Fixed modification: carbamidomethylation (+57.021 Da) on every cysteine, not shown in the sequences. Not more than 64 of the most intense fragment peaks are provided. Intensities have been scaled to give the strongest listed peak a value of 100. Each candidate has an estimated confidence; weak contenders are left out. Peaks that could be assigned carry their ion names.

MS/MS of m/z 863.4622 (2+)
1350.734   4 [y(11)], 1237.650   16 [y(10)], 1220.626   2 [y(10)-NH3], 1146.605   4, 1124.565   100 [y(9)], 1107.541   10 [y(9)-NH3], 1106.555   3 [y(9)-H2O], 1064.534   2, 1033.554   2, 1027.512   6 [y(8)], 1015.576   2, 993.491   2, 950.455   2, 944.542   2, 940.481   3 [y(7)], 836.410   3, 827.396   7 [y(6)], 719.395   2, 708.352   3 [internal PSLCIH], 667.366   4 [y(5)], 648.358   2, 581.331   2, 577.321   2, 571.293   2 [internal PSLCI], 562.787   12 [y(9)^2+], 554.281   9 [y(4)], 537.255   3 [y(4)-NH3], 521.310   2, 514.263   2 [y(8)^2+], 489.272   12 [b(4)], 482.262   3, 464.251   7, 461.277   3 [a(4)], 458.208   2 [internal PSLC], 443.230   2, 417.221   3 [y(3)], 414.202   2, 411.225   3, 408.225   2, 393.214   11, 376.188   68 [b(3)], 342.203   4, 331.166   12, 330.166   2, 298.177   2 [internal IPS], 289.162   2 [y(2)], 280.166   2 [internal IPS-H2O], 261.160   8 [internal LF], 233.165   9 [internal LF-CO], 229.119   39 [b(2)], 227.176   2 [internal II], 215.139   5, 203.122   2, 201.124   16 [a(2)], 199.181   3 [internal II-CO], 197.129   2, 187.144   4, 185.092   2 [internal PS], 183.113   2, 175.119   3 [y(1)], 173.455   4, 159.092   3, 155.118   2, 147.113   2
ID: DLFIIPSLCIHQNR (confidence 0.99)
Precursor error: +3.8 ppm
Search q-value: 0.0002
Organism: Fusobacterium nucleatum
Stretches of unproven order: D1-L2

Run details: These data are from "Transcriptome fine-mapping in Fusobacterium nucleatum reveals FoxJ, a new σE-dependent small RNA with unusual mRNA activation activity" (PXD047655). The origin of the sample is Fusobacterium nucleatum subsp. nucleatum ATCC 23726. Recorded for this sample: strain: ATCC 23726; material: cells; genome: NZ_CP028109.1. Enzyme used for proteolysis: trypsin. Run on Orbitrap Fusion, fragmented with HCD.